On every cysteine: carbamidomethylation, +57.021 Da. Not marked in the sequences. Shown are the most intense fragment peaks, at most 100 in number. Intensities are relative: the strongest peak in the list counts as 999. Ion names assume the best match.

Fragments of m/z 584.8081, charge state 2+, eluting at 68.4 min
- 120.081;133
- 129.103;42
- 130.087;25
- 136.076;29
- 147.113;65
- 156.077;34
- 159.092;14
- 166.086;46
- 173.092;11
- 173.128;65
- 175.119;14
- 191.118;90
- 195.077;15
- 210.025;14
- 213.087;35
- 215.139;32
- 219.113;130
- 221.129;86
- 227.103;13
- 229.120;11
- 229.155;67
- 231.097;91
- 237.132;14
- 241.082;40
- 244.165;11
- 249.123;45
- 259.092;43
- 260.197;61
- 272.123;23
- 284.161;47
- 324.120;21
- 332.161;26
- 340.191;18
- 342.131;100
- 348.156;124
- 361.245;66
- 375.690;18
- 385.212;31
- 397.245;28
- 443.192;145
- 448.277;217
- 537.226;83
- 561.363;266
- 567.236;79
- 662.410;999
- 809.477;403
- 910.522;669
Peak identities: {"147.113": "y(1) +K", "260.197": "y(2) +I", "361.245": "y(3) +T", "448.277": "y(4) +S", "561.363": "y(5) +L", "662.410": "y(6) +T", "809.477": "y(7) +F", "910.522": "y(8) +T", "259.092": "b(2) +EE", "129.103": "y(1)-H2O", "130.087": "y(1)-NH3", "241.082": "b(2)-H2O", "342.131": "b(3)-H2O", "231.097": "a(2)", "215.139": "TL internal", "221.129": "TF-CO internal", "249.123": "TF internal", "120.081": "imm(F)"}
Plausible peptides:
1. EETFTLSTIK (0.99)
Elemental formula: C52H85N11O19
Calculated mass: 1167.6023 Da
Precursor mass error: -0.6 ppm
Bond coverage: 8 of 9
Protein: Coatomer subunit gamma-1 (COPG1, Q9Y678)
Protein positions: 786-795
Observed mass: 1167.602 Da
Residues the ladder does not order: none

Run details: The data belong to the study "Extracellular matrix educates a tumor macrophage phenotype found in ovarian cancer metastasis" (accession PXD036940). Sample source (organism): Homo sapiens. The sample: clinical group: ovarian cancer metastasis; extract: ECM enrichment, urea solubilization, trypsin digest. Proteolysis was carried out with trypsin. Acquisition was done on Q Exactive.